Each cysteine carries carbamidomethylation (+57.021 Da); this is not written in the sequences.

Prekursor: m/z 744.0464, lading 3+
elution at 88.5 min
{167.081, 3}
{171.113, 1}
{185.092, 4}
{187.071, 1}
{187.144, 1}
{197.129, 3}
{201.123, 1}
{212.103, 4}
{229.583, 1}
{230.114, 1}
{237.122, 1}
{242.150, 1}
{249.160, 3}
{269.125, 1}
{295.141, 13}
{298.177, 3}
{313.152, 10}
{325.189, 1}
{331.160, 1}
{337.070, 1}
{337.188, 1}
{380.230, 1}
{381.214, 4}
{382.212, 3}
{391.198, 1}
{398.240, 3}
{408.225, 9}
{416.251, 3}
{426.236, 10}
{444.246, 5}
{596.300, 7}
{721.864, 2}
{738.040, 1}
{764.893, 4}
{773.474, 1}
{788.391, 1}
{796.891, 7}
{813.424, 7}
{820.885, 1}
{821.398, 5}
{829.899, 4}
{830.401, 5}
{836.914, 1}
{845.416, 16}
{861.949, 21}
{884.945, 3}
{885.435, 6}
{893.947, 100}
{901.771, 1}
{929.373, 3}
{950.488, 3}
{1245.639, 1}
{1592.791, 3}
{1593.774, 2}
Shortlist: {"GATTLPPPSVMM(+15.99)EEVNERKK": 0.45, "GATTLPPPSVM(+15.99)MEEVNERKK": 0.40}
The peaks do not settle the modification site.
Protein: Flavin-containing monooxygenase 1 (Fmo1, P50285)
Organism: Mus musculus
Assigned peaks under the best match: 167.081 -> internal-PS-H2O, 185.092 -> internal-PS, 212.103 -> b3-H2O, 230.114 -> b3, 313.152 -> b4-H2O, 331.160 -> b4, 381.214 -> internal-PPSV, 416.251 -> a5, 426.236 -> b5-H2O, 444.246 -> b5, 738.040 -> prec-H2O³⁺, 764.893 -> y13-CH4SO²⁺, 773.474 -> y6, 788.391 -> y13-NH3²⁺, 796.891 -> y13²⁺, 813.424 -> y14-CH4SO²⁺, 836.914 -> y14-NH3²⁺, 845.416 -> y14²⁺, 861.949 -> y15-CH4SO²⁺, 884.945 -> y15-H2O²⁺, 885.435 -> y15-NH3²⁺, 893.947 -> y15²⁺, 950.488 -> y16²⁺, 1592.791 -> y13

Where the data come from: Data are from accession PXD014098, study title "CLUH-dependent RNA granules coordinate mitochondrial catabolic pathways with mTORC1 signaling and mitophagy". Species of origin: Mus musculus. Sample details: material: primary hepatocytes; genotype: liver-specific Cluh knockout. Protein cleavage by trypsin. Acquired on Q Exactive with HCD.